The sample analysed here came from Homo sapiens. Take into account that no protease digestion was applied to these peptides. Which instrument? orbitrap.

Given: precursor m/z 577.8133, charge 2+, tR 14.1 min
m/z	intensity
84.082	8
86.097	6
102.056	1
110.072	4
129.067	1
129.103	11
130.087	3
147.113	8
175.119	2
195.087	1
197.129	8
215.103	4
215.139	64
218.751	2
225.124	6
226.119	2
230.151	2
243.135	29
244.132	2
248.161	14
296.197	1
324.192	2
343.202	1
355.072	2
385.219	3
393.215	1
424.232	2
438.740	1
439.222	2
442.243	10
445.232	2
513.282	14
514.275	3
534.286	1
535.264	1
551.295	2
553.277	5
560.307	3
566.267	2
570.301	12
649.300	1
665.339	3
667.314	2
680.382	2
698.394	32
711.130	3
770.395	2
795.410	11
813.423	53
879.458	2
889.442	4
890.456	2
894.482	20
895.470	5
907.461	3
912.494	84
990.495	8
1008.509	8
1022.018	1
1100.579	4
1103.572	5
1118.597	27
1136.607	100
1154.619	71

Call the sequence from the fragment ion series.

The precursor is at m/z 577.8133, its charge is 2+, and its neutral mass is 1153.612 Da.

y fragments, read from the C-terminus, starting with one water and one proton (19.018):
y1 147.113: +128.095 = K
y2 248.161: +101.048 = T
y3 385.219: +137.058 = H
y4 442.243: +57.024 = G
y5 570.301: +128.058 = Q
y6 698.394: +128.093 = K
y7 813.423: +115.029 = D
y8 912.494: +99.071 = V
MH+ exceeds the last y ion by 242.13, corresponding to possibly E + L/I, or K + N

We read the b series from the N-terminus, starting from a proton (1.007):
b2 243.135: +242.128 = possibly E + L/I, or K + N
b(n) 770.395: +527.260 = residues not identified by this step
b(n) 907.461: +137.066 = H
b(n) 1008.509: +101.048 = T
Delta mass, final b ion to full peptide (MH+ minus water): 128.10 = K

That gives {242.128}VDKQGHTK; these steps do not settle the rest.

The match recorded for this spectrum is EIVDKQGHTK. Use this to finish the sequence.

EI weighs 242.127, for the gap of 242.128.
Its calculated mass is 1153.609 Da, and the precursor gives 1153.612.

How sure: 99%
Ion assignments: 84.08 -> Imm-K-NH3 | 86.10 -> Imm-L/I | 102.06 -> a1+ | 110.07 -> Imm-H | 129.10 -> y1-H2O+ | 130.09 -> y1-NH3+ | 147.11 -> y1+ | 195.09 -> internal GH | 215.10 -> internal VD | 215.14 -> a2+ | 225.12 -> b2-H2O+ | 230.15 -> y2-H2O+ | 243.14 -> b2+ | 248.16 -> y2+ | 324.19 -> b3-H2O+ | 385.22 -> y3+ | 424.23 -> y4-H2O+ | 439.22 -> b4-H2O+ | 442.24 -> y4+ | 445.23 -> b8-H2O++ | 513.28 -> y9++ | 553.28 -> y5-NH3+ | 570.30 -> y5+ | 680.38 -> y6-H2O+ | 698.39 -> y6+ | 770.40 -> b7+ | 795.41 -> y7-H2O+ | 813.42 -> y7+ | 889.44 -> b8-H2O+ | 894.48 -> y8-H2O+ | 895.47 -> y8-NH3+ | 907.46 -> b8+ | 912.49 -> y8+ | 990.50 -> b9-H2O+ | 1008.51 -> b9+ | 1154.62 -> p+